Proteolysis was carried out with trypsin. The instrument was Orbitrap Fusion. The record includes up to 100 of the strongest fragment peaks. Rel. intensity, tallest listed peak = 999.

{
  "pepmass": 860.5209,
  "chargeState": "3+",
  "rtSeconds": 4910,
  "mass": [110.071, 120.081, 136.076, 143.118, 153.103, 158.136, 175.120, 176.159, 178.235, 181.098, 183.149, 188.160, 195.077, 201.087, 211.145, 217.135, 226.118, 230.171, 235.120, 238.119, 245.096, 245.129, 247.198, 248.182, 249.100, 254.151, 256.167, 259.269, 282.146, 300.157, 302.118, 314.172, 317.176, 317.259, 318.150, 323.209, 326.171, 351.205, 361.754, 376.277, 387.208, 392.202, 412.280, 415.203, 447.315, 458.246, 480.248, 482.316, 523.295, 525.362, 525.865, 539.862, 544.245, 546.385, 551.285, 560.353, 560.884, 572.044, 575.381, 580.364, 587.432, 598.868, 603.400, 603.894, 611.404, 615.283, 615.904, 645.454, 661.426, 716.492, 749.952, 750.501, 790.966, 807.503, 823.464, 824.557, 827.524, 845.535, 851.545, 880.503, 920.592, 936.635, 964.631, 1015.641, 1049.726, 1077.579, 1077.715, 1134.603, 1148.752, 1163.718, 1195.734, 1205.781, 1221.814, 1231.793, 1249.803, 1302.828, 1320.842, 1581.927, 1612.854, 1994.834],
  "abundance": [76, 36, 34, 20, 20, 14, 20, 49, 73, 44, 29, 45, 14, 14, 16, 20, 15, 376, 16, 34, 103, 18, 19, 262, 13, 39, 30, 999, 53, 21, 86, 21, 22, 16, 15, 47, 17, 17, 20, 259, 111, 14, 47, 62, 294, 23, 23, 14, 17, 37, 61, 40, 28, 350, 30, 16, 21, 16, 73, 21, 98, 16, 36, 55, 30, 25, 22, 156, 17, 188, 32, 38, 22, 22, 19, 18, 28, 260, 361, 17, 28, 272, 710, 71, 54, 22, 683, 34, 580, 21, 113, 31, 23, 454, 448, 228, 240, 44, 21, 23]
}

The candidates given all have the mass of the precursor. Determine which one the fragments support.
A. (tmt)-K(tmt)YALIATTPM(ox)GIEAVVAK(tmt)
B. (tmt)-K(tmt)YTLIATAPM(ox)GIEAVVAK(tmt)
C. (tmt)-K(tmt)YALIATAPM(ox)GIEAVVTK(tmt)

It is B, (tmt)-K(tmt)YTLIATAPM(ox)GIEAVVAK(tmt).

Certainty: 0.99
Interpreted peaks: 964.631 is b4, 1077.715 is b5, 1148.752 is b6, 1231.793 is b7-H2O, 1249.803 is b7, 230.171 is intact tag, 851.545 is b3, 546.385 is y3, 447.315 is y2, 936.635 is a4, 845.535 is y6, 376.277 is y1, 1320.842 is b8, 1302.828 is b8-H2O, 716.492 is y5, 645.454 is y4, 1195.734 is y10-CH4SO, 245.096 is internal PM(ox), 587.432 is b1, 302.118 is internal PM(ox)G, 1015.641 is y8, 415.203 is internal PM(ox)GI, 1049.726 is a5, 282.146 is internal GIE-H2O, 750.501 is b2, 136.076 is imm(Y), 544.245 is internal PM(ox)GIE, 827.524 is y6-H2O, 615.283 is internal PM(ox)GIEA, 314.172 is internal IEA, 300.157 is internal GIE, 318.150 is internal M(ox)GI, 201.087 is internal EA